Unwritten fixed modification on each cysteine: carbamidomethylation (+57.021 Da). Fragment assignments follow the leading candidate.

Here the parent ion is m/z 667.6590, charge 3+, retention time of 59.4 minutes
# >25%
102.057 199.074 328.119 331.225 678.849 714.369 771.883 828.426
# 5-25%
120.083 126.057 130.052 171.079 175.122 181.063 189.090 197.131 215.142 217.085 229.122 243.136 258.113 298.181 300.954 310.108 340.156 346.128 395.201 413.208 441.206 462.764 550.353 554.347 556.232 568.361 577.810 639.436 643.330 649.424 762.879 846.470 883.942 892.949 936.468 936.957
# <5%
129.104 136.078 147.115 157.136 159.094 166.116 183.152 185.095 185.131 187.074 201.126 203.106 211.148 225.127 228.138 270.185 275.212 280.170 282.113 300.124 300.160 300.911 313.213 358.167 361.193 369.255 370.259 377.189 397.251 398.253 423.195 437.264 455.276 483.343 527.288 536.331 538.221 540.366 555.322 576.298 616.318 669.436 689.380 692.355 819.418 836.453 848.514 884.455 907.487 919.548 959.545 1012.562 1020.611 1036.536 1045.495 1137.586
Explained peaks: 102.057 [a1], 120.083 [Imm-F], 166.116 [y2^2+], 175.122 [y1], 187.074 [internal DA], 189.090 [a2], 199.074 [b2-18], 201.126 [internal LD-28], 215.142 [internal EL-28], 217.085 [b2], 225.127 [internal EL-18], 229.122 [internal LD], 243.136 [internal EL], 258.113 [internal DAA], 300.160 [internal LDA], 313.213 [y2-18], 328.119 [b3-18], 331.225 [y2], 340.156 [internal ELD-18], 346.128 [b3], 358.167 [internal ELD], 441.206 [b4-18], 462.764 [y7^2+], 527.288 [y8^2+], 556.232 [b5-18], 576.298 [y4-17], 577.810 [y9^2+], 643.330 [y10^2+], 678.849 [y11^2+], 689.380 [y5-17], 714.369 [y12^2+], 762.879 [y13-18^2+], 771.883 [y13^2+], 819.418 [y14-18^2+], 828.426 [y14^2+], 836.453 [y6-17], 883.942 [y15-18^2+], 892.949 [y15^2+], 907.487 [y7-17], 936.468 [y16^2+], 1036.536 [y8-17], 1137.586 [y9-17]
Peptide: ESELDAAMTEAFLFDRR
Certainty: high
Modifications: none | Error: +12.1 ppm | Intensity explained: 69% | Backbone bonds with an ion: 12 of 16 | Source protein: D-alanine--D-alanine ligase (ddl, A0A1D2KKK7) | Location: 203-219 | Organism: Brochothrix thermosphacta

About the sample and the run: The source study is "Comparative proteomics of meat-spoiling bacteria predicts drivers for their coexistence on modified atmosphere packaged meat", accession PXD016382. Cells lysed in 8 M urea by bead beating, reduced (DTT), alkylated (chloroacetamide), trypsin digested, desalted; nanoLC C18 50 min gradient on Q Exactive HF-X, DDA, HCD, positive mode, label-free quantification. Sample conditions: material: bacterial cells; medium: meat simulation medium; time: exponential growth phase. The proteins had been digested by trypsin. Measured on Q Exactive HF-X (HCD).